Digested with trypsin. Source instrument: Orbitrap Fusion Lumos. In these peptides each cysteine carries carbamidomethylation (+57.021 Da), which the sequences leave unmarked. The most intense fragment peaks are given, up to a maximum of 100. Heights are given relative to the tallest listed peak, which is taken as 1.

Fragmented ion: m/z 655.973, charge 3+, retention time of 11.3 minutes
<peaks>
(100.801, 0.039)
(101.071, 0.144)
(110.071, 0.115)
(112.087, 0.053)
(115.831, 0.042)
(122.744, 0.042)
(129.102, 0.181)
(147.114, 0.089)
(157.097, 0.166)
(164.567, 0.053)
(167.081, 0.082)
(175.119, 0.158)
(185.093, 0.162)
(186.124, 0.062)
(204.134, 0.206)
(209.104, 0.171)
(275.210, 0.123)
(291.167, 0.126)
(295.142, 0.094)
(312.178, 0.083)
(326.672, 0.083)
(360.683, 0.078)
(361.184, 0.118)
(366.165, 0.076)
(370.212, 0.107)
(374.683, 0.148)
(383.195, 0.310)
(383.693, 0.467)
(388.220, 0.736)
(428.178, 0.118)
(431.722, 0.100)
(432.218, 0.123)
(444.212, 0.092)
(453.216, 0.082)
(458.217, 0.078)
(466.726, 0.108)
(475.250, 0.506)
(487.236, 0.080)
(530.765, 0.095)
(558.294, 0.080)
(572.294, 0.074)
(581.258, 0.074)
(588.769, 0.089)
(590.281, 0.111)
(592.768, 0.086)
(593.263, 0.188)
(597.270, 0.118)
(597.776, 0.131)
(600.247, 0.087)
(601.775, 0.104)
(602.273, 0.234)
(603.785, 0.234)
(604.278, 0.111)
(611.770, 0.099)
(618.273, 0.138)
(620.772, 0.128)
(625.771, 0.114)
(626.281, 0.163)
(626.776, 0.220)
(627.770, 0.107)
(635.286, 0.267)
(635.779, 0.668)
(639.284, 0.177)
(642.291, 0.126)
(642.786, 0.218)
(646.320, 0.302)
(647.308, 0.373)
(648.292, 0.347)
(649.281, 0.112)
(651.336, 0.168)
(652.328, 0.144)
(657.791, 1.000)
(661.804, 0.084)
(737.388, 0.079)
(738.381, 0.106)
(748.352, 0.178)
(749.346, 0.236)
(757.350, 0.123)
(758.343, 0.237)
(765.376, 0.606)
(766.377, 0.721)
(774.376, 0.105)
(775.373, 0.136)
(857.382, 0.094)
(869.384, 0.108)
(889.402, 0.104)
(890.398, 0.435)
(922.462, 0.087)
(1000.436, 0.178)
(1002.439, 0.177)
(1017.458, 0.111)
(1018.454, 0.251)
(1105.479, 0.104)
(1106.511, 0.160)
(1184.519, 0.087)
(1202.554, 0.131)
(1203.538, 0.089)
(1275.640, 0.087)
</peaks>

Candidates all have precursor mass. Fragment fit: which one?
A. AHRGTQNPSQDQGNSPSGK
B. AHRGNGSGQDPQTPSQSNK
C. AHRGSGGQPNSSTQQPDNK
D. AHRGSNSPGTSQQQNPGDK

Answer: A
For the b and y ions, the match counts are 14 for A, 2 for B, 2 for C and 2 for D.

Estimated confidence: confident
Peak assignments: immonium Q at 101.07 | immonium H at 110.07 | immonium R-17 at 112.09 | y1-18 at 129.10 | y1 at 147.11 | y2-18 at 186.12 | y2 at 204.13 | b2 at 209.10 | y3 at 291.17 | y4-18 at 370.21 | b7-17^2 at 374.68 | b7^2 at 383.20 | y4 at 388.22 | int. PSQD at 428.18 | b8^2 at 431.72 | b9-17^2 at 466.73 | y5 at 475.25 | y12-17^2 at 592.77 | y7 at 646.32 | b6 at 651.34 | b7-17 at 748.35 | y8-17 at 757.35 | b7 at 765.38 | y8 at 774.38 | y9 at 889.40 | y10-17 at 1000.44 | y10 at 1017.46 | y12-17 at 1184.52